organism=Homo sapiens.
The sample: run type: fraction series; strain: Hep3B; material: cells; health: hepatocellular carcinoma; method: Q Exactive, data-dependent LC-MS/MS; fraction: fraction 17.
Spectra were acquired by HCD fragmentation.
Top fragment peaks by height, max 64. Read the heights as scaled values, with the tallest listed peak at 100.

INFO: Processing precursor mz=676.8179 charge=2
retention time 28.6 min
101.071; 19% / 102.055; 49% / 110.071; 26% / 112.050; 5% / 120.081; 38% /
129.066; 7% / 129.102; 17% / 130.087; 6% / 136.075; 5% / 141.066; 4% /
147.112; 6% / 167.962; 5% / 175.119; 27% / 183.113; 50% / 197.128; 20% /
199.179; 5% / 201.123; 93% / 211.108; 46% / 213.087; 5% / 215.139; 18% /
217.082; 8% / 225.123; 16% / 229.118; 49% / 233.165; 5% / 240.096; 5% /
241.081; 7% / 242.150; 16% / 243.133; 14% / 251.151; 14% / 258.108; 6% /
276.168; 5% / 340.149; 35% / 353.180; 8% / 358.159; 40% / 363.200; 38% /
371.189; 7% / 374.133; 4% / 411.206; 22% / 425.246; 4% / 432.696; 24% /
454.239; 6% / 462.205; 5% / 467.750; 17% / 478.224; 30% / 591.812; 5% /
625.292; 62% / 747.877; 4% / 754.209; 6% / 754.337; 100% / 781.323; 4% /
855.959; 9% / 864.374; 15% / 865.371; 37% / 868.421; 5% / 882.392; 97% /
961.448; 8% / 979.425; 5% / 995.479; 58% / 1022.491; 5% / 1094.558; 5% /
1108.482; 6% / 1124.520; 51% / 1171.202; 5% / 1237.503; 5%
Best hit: EVELQEFDSTR
Assignment confidence: 0.99
Modified residues: none
Molecular formula: C57H89N15O23
Theoretical neutral mass: 1351.6256 Da
Intensity explained: 74%
Bond coverage: 9 of 10
Observed mass: 1351.621 Da
Identified fragments: [(101.07, "immonium Q"), (102.06, "a1"), (120.08, "immonium F"), (175.12, "y1"), (201.12, "a2"), (211.11, "b2-H2O"), (215.14, "internal EL-CO"), (225.12, "internal EL-H2O"), (229.12, "b2"), (240.10, "internal QE-H2O"), (242.15, "internal LQ"), (243.13, "internal EL"), (258.11, "internal QE"), (276.17, "y2"), (340.15, "b3-H2O"), (358.16, "b3"), (363.20, "y3"), (432.70, "y7-H2O++"), (478.22, "y4"), (625.29, "y5"), (754.34, "y6"), (864.37, "y7-H2O"), (865.37, "y7-NH3"), (882.39, "y7"), (995.48, "y8"), (1124.52, "y9")]